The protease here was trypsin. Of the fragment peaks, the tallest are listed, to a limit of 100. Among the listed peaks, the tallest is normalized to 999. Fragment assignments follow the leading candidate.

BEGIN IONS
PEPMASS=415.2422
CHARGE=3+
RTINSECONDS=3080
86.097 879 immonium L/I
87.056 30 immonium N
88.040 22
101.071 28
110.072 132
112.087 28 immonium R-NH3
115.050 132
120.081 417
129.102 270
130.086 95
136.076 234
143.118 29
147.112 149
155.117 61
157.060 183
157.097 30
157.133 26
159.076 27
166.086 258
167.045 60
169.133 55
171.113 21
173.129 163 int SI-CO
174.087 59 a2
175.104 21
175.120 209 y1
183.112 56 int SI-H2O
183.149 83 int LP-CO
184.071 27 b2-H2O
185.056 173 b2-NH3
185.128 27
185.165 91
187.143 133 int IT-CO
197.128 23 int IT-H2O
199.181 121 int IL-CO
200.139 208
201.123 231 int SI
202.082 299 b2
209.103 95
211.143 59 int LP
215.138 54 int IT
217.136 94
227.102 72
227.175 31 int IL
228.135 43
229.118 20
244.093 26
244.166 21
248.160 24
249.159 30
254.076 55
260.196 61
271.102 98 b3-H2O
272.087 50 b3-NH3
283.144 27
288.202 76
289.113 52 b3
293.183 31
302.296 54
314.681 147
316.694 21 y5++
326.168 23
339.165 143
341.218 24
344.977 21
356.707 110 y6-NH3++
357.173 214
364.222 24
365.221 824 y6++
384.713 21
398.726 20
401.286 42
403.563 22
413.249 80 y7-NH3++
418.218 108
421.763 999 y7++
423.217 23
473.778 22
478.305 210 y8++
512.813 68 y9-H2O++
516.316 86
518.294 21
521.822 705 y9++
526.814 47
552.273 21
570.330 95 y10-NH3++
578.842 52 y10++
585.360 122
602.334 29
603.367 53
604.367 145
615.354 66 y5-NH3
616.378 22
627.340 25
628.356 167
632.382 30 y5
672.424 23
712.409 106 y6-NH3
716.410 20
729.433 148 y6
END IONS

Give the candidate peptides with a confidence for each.
1. SNSILPSITRR, 0.99

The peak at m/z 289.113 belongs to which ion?
m/z 289.113 corresponds to b3, i.e. the first 3 residues (SNS), charge 1+.

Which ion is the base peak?
m/z 421.763 is due to y7++, that is, the last 7 residues (LPSITRR), charge 2+.

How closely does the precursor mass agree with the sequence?
The error is +0.3 ppm, given a calculated m/z of 415.2421.

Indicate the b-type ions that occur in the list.
b2 and b3.